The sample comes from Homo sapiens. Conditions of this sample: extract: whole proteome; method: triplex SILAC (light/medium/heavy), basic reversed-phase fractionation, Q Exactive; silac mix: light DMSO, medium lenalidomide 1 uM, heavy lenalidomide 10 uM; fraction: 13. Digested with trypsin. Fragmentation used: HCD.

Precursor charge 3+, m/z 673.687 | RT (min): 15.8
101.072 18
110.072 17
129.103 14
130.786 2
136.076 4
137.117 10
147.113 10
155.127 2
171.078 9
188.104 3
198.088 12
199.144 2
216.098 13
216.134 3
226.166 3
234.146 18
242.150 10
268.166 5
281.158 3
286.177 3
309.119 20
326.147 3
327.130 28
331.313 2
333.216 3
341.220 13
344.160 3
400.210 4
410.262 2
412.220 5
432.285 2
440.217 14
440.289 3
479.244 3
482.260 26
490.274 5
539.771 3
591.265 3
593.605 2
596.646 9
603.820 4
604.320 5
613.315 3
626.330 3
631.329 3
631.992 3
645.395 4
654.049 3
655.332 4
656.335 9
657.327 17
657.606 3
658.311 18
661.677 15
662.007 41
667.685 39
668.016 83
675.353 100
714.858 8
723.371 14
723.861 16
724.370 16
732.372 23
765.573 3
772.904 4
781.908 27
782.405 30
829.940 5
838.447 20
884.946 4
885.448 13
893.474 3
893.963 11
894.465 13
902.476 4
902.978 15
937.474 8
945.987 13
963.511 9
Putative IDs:
#1 QSQLVQEKDHLRGEHSK (0.99)
PTMs: none
Chemical formula: C84H139N29O29
Intensity explained: 57%
Protein's organism: Homo sapiens
Order not shown by the fragments: Q6-E7, H10-H15
Fragment matches: y1+ +K 147.113, y2+ +S 234.146, y8+ 963.511, y8++ 482.260, y9++ +D 539.771, y10++ +K 603.820, y12++ +QE 732.372, y13++ +V 781.908, y14++ +L 838.447, y15++ +Q 902.476, y16++ +S 945.987, b2+ +QS 216.098, b3+ +Q 344.160, y1-H2O+ 129.103, y2-H2O+ 216.134, y12-NH3++ 723.861, y13-H2O++ 772.904, y14-NH3++ 829.940, y15-H2O++ 893.474, y15-NH3++ 893.963, y16-NH3++ 937.474, b2-H2O+ 198.088, b3-H2O+ 326.147, b3-NH3+ 327.130, b4-NH3+ 440.217, b15-NH3++ 884.946, a1+ 101.072, a2+ 188.104, parent-H2O+++ 667.685, QL internal 242.150, QLV internal 341.220, immonium H 110.072, y10++ isotope 604.320, parent-H2O+++ isotope 668.016, y13++ isotope 782.405, y15-NH3++ isotope 894.465